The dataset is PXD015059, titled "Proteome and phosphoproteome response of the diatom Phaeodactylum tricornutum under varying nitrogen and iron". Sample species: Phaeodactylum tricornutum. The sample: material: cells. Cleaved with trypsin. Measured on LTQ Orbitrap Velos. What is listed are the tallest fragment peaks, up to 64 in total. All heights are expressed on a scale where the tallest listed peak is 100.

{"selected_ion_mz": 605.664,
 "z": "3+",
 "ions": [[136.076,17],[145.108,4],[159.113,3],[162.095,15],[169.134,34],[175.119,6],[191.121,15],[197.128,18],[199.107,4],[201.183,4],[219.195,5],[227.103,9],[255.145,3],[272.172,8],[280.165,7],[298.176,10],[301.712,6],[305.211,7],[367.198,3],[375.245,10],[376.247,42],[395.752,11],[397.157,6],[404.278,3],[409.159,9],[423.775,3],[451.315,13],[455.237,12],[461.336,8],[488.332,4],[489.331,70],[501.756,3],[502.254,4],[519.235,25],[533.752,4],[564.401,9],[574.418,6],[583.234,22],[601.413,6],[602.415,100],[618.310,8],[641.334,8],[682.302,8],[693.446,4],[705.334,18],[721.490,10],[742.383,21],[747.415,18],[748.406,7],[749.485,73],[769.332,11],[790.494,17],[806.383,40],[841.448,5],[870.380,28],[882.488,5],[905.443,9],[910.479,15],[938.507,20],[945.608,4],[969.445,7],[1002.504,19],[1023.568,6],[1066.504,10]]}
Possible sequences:
- [iTRAQ8plex]-AILFPVTSVGM[Oxidation]GM[Oxidation]R (0.99)
Modifications: an iTRAQ 8-plex tag on the N-terminus, oxidation on M11 and oxidation on M13
Calculated monoisotopic mass: 1813.9737 Da
Share of listed intensity explained: 64%
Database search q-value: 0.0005
Protein match: Uncharacterized protein (PTTT1_LOCUS8017, A0A8J9TFA4)
Organism: Phaeodactylum tricornutum
Stretches of unproven order: G10-M13
What each peak is: internal PV-CO 169.134, y1 175.119, internal PV 197.128, internal PVT-H2O 280.165, internal PVT 298.176, intact tag 305.211, b1 376.247, a2 461.336, b2 489.331, y10-CH4SO++ 501.756, y10-CH4SO++ iso1 502.254, y5-CH4SO 519.235, y10++ 533.752, a3 574.418, y5 583.234, b3 602.415, y6 682.302, y7-CH4SO 705.334, a4 721.490, b4 749.485, y7 769.332, y8-CH4SO 806.383, y8 870.380, b6 945.608, y9 969.445, y10-CH4SO 1002.504, y10 1066.504